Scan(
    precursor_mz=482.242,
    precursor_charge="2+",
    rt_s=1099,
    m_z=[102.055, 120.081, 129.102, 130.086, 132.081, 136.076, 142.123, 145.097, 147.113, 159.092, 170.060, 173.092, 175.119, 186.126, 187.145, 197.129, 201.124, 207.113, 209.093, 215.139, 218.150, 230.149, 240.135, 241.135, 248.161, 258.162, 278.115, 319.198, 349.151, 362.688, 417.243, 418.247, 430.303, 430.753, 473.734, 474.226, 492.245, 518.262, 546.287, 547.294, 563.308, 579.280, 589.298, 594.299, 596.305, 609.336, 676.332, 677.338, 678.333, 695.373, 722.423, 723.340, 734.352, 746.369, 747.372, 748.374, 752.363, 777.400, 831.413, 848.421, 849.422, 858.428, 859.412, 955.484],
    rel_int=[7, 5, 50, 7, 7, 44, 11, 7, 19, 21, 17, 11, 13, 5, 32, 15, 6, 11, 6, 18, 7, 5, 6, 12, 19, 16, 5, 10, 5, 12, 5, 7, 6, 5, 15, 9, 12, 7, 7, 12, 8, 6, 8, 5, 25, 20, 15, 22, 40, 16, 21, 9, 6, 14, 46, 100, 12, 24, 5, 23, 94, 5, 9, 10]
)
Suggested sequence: WVDTDVTK (prob. 99%)
Calculated monoisotopic mass: 962.4709 Da
Intensity explained: 22%
Bond coverage: 5 of 7
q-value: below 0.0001
Protein: Polyphosphate--glucose phosphotransferase (Celly_2272, F0RGA1)
Protein positions: 83-90
Taxon: Cellulophaga lytica
Residues the ladder does not order: T4-V6
Assigned peaks: {"y1-H2O": 129.10, "y1-NH3": 130.09, "y1": 147.11, "imm(W)": 159.09, "y2-H2O": 230.15, "y2": 248.16, "a2": 258.16, "precursor-NH3 2+": 473.73, "y5": 563.31, "y6": 678.33, "y7": 777.40}
Probable second peptide in the scan: AYKEPYVNYATK (3+, m/z 482.91): y3 319.20, b4 492.25, b5 589.30, y5 596.31, y6 695.37, b6 752.36

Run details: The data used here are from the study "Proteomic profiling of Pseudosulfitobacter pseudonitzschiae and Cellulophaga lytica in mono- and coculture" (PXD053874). The study covers Cellulophaga lytica and Pseudosulfitobacter pseudonitzschiae. The peptides come from proteins digested with trypsin. Mass spectrometer Orbitrap Exploris 480, fragmentation HCD.